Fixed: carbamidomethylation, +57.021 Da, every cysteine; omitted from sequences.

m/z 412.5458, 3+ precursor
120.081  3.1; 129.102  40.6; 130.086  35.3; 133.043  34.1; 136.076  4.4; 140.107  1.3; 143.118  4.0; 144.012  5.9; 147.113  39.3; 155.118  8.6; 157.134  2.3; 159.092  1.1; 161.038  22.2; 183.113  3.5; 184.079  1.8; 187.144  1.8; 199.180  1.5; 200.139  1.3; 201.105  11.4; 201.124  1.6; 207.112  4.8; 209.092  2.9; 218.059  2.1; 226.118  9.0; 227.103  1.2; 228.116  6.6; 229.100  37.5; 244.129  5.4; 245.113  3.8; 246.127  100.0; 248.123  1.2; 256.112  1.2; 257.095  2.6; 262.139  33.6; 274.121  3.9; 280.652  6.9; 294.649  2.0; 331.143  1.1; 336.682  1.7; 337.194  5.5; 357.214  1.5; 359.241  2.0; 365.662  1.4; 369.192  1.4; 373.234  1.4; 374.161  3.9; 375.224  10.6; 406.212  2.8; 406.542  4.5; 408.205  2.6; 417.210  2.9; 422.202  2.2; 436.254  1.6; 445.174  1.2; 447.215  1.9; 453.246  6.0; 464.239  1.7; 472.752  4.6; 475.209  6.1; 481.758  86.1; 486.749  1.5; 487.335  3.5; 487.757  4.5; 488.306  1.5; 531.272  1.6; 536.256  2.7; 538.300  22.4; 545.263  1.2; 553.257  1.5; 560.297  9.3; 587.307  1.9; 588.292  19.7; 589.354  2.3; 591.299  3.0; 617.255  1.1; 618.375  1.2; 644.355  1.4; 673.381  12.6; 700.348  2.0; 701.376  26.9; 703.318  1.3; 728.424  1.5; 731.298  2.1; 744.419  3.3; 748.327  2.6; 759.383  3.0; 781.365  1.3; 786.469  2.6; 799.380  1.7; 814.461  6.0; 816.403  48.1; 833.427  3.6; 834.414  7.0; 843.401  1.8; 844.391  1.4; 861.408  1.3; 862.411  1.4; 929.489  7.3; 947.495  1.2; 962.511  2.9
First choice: CIGCRTILDK (99%)
PTMs: only the fixed ones | Chemical formula: C50H90N16O16S2 | Calculated mass: 1234.6162 Da | Share of listed intensity explained: 57% | Cleavages seen: 9 of 9 | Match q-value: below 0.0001 | Precursor neutral mass: 1234.616 Da
Labelled peaks: [(246.127, "a2"), (481.758, "y8++"), (129.102, "y1-H2O"), (147.113, "y1"), (130.086, "y1-NH3"), (133.043, "a1"), (262.139, "y2"), (538.300, "y9++"), (375.224, "y3"), (475.209, "GCRT internal"), (453.246, "y7++"), (244.129, "y2-H2O"), (472.752, "y8-H2O++"), (406.542, "prec-H2O+++"), (374.161, "GCR internal"), (274.121, "b2"), (245.113, "y2-NH3"), (962.511, "y8"), (536.256, "b9-H2O++"), (748.327, "b6"), (589.354, "y5"), (422.202, "b7-H2O++"), (731.298, "b6-NH3"), (218.059, "GC internal"), (843.401, "b7-H2O"), (531.272, "CRTI internal"), (728.424, "y6-NH3"), (488.306, "y4"), (357.214, "y3-H2O"), (373.234, "y6++"), (365.662, "b6-H2O++"), (862.411, "b7 M+1"), (861.408, "b7"), (256.112, "b2-H2O"), (545.263, "b9++"), (331.143, "b3")]

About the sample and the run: The proteins had been digested by trypsin. Spectra from Orbitrap Exploris 480, fragmentation method HCD.